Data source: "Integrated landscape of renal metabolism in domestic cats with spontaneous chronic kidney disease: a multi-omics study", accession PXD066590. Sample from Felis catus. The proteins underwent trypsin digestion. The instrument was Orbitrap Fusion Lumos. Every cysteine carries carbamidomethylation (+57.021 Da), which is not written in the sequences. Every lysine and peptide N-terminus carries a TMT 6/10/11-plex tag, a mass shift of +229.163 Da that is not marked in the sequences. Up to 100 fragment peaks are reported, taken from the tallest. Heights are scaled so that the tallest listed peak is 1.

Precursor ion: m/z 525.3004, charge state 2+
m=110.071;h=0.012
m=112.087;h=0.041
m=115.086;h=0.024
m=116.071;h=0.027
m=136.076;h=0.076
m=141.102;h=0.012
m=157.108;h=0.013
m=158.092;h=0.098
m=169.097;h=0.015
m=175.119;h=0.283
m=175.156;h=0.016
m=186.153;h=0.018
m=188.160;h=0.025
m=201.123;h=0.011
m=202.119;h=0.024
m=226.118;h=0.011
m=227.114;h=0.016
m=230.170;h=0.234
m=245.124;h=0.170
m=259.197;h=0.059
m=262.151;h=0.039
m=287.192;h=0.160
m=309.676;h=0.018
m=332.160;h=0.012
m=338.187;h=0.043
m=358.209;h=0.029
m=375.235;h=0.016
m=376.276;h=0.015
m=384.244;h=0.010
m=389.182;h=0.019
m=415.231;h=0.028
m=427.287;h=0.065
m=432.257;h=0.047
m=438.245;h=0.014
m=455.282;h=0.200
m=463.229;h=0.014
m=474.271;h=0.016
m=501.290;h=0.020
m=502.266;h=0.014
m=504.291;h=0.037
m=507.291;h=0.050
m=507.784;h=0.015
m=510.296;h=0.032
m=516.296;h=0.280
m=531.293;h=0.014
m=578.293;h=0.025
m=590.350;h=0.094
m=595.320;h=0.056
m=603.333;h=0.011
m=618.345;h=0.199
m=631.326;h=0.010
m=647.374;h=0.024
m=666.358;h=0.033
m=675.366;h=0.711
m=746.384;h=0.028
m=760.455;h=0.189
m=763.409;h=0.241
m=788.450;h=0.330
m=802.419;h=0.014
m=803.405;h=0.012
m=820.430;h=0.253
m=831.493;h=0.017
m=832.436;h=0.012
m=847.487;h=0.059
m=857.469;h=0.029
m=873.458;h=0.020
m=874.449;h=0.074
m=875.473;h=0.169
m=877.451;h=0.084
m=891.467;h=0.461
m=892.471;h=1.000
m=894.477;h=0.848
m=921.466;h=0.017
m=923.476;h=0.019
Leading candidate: GPAYGLSR [0.99]
Modifications: only the fixed ones | Backbone bonds with an ion: 7 of 7 | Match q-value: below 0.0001 | Species: Felis catus | Stretches of unproven order: none
Assignments:
m/z 175.12: y1
m/z 262.15: y2
m/z 375.24: y3
m/z 432.26: y4
m/z 595.32: y5
m/z 666.36: y6
m/z 763.41: y7
m/z 287.19: b1
m/z 384.24: b2
m/z 455.28: b3
m/z 618.35: b4
m/z 675.37: b5
m/z 788.45: b6
m/z 157.11: y1-H2O
m/z 158.09: y1-NH3
m/z 245.12: y2-NH3
m/z 358.21: y3-NH3
m/z 415.23: y4-NH3
m/z 578.29: y5-NH3
m/z 746.38: y7-NH3
m/z 857.47: b7-H2O
m/z 259.20: a1
m/z 427.29: a3
m/z 590.35: a4
m/z 647.37: a5
m/z 760.46: a6
m/z 516.30: p-H2O^2
m/z 141.10: PA-CO internal
m/z 169.10: PA internal
m/z 201.12: LS internal
m/z 332.16: PAY internal
m/z 389.18: PAYG internal
m/z 502.27: PAYGL internal
m/z 112.09: Imm-R-NH3
m/z 136.08: Imm-Y
m/z 230.17: cleaved tag